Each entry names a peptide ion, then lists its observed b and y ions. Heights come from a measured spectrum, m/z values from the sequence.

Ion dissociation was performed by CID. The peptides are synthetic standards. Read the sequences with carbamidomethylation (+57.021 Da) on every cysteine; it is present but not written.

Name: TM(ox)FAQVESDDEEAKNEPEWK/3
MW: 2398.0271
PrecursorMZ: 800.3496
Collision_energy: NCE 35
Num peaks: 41
249.090 3 b2+
280.147 1 y4++
333.192 2 y2+
396.159 3 b3+
465.738 1 y7++
467.196 3 b4+
501.256 1 y8++
559.287 4 y4+
565.777 1 y9++
595.254 2 b5+
630.299 2 y10++
687.812 3 y11++
688.330 1 y5+
694.323 3 b6+
745.326 12 y12++
788.842 8 y13++
802.373 1 y6+
823.365 1 b7+
853.363 18 y14++
856.359 1 b15++
902.897 17 y15++
910.398 1 b8+
920.881 2 b16++
930.468 1 y7+
966.927 18 y16++
969.407 1 b17++
1001.505 2 y8+
1002.445 29 y17++
1025.424 1 b9+
1033.928 1 b18++
1075.979 100 y18++
1130.548 1 y9+
1140.451 1 b10+
1149.497 1 y19++
1259.590 1 y10+
1269.494 1 b11+
1374.617 1 y11+
1398.537 1 b12+
1469.574 1 b13+
1489.644 1 y12+
1576.676 1 y13+

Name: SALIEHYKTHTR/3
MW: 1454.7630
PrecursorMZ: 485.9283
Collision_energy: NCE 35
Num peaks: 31
159.076 4 b2+
175.119 1 y1+
207.116 1 y3++
257.640 1 y4++
272.160 6 b3+
276.167 1 y2+
321.688 1 y5++
326.177 1 b6++
385.245 1 b4+
403.219 3 y6++
407.708 1 b7++
413.226 1 y3+
471.749 9 y7++
471.756 9 b8++
514.273 4 y4+
514.287 4 b5+
522.280 1 b9++
536.270 23 y8++
590.809 1 b10++
592.812 1 y9++
641.333 4 b11++
642.368 1 y5+
649.354 100 y10++
651.346 2 b6+
684.873 2 y11++
805.432 1 y6+
814.409 1 b7+
942.490 1 y7+
942.504 1 b8+
1043.552 1 b9+
1071.533 1 y8+

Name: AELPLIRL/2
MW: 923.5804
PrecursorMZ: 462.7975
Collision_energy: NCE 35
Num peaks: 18
132.102 1 y1+
201.087 31 b2+
257.689 1 y4++
288.203 8 y2+
306.216 14 y5++
314.171 34 b3+
362.758 46 y6++
397.250 12 b7++
401.287 3 y3+
411.224 1 b4+
427.279 1 y7++
514.371 2 y4+
524.308 2 b5+
611.424 100 y5+
637.392 6 b6+
724.508 21 y6+
793.493 2 b7+
853.551 1 y7+

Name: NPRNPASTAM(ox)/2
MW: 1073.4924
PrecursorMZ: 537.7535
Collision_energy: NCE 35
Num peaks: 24
166.053 35 y1+
212.103 1 b2+
237.090 31 y2+
290.154 1 b5++
325.672 2 b6++
338.138 28 y3+
368.204 18 b3+
369.188 3 b7++
419.712 3 b8++
425.170 42 y4+
432.206 5 y8++
455.230 37 b9++
480.732 30 y9++
482.247 50 b4+
496.207 11 y5+
579.300 3 b5+
593.260 44 y6+
650.337 99 b6+
707.303 16 y7+
737.369 50 b7+
838.417 40 b8+
863.404 3 y8+
909.454 100 b9+
960.457 1 y9+

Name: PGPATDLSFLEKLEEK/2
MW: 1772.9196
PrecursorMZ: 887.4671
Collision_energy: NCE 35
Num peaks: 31
252.134 5 b3+
276.155 20 y2+
323.171 29 b4+
405.198 19 y3+
424.219 22 b5+
518.282 66 y4+
518.290 66 y8++
539.246 100 b6+
618.348 8 y10++
646.377 82 y5+
652.330 31 b7+
675.861 7 y11++
685.372 17 b13++
739.362 28 b8+
749.893 8 b14++
761.904 12 y13++
775.420 55 y6+
888.504 1 y7+
999.515 25 b10+
1035.572 54 y8+
1122.604 94 y9+
1128.557 48 b11+
1235.688 87 y10+
1256.652 26 b12+
1350.715 43 y11+
1369.736 21 b13+
1451.763 24 y12+
1498.779 21 b14+
1522.800 3 y13+
1619.853 2 y14+
1627.821 3 b15+

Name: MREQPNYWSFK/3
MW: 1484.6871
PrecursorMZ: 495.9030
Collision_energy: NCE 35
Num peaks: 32
144.578 1 b2++
147.113 3 y1+
191.110 1 y3++
209.099 3 b3++
273.129 12 b4++
284.150 9 y4++
288.149 5 b2+
294.181 5 y2+
321.655 5 b5++
365.682 12 y5++
378.677 41 b6++
381.213 39 y3+
417.191 14 b3+
422.703 4 y6++
460.208 65 b7++
471.229 100 y7++
535.259 2 y8++
545.250 73 b4+
553.248 10 b8++
567.293 55 y4+
596.764 6 b9++
599.780 2 y9++
642.303 7 b5+
670.298 8 b10++
677.831 8 y10++
730.356 49 y5+
756.346 8 b6+
844.399 13 y6+
919.409 3 b7+
941.452 5 y7+
1192.520 1 b9+
1198.553 1 y9+

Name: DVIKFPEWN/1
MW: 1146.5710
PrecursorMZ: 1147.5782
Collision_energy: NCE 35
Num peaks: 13
319.140 1 y2+
328.187 3 b3+
448.183 1 y3+
456.282 16 b4+
545.235 35 y4+
603.350 100 b5+
692.304 60 y5+
700.403 4 b6+
820.399 51 y6+
829.445 19 b7+
933.483 14 y7+
1015.525 84 b8+
1032.551 19 y8+

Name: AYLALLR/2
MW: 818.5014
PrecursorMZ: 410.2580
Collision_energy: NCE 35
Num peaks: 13
175.119 3 y1+
235.108 45 b2+
288.203 9 y2+
293.208 6 y5++
348.192 33 b3+
374.739 3 y6++
401.287 24 y3+
419.229 6 b4+
472.324 56 y4+
532.313 7 b5+
585.408 100 y5+
645.397 3 b6+
748.472 1 y6+

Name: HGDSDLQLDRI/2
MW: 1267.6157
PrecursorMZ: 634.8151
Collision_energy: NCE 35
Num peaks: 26
195.088 8 b2+
288.203 14 y2+
310.115 9 b3+
313.132 2 b6++
377.162 3 b7++
379.232 1 y6++
397.147 2 b4+
403.230 7 y3+
436.745 6 y7++
480.261 3 y8++
491.217 3 b9++
512.174 23 b5+
516.314 7 y4+
537.775 4 y9++
566.286 3 y10++
569.268 42 b10++
625.258 100 b6+
644.373 10 y5+
753.316 4 b7+
757.457 29 y6+
866.400 5 b8+
872.484 9 y7+
959.516 21 y8+
981.427 16 b9+
1074.543 25 y9+
1131.564 35 y10+